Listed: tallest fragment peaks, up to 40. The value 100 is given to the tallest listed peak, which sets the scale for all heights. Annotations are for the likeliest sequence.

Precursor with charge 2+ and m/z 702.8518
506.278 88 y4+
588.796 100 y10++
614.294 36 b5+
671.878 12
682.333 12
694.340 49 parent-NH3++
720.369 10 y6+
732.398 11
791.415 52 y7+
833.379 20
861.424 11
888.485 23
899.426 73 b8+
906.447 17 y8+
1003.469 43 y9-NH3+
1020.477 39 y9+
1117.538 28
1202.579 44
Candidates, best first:
  IDRNDAVDSMLR (near certain)
Modifications: none; Mass error: +4.5 ppm; Intensity explained: 76%; Stretches of unproven order: I1-D2, V7-D8, S9-R12

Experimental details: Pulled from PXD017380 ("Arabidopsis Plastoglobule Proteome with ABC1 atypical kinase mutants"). The sample is from Arabidopsis thaliana. The sample: strain: Col-0; time: 2.5 weeks growth; medium: soil, 16 hour photoperiod. Enzymatic digestion was performed using trypsin. Acquisition was done on Q Exactive.